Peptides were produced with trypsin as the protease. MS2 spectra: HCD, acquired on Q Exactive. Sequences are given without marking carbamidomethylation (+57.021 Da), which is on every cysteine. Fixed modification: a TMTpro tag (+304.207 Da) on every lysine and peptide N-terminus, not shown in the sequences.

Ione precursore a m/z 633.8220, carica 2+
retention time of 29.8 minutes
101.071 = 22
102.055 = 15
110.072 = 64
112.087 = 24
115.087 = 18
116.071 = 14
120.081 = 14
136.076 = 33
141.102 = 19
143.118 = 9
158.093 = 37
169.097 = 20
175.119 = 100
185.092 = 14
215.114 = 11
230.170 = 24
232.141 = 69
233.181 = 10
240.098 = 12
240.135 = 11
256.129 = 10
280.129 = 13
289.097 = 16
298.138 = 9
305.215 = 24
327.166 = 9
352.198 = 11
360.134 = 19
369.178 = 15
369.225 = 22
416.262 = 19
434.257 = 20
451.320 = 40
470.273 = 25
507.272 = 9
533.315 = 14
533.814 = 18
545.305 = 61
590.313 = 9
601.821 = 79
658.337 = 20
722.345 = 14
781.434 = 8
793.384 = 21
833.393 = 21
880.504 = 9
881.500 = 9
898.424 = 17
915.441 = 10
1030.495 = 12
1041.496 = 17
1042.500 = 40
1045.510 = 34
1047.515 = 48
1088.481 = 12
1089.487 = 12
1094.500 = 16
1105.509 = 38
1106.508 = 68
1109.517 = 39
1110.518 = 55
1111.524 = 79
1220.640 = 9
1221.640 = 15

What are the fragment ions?
175.119 = y1, 232.141 = y2, 545.305 = y5, 833.393 = y7, 434.257 = b1, 722.345 = b3, 793.384 = b4, 158.093 = y1-NH3, 215.114 = y2-NH3, 360.134 = int(CQA), 101.071 = immonium Q, 102.055 = immonium E, 112.087 = immonium R-NH3, 305.215 = tag ion

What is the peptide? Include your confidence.
1. ECQALEGR, 98%

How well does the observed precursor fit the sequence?
The m/z calculates to 633.8252, so the error is -5.1 ppm.

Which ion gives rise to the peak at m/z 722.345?
The signal at m/z 722.345 corresponds to b3, namely the first 3 residues (ECQ), charge 1+.

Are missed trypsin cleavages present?
None.

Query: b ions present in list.
b1, b3 and b4.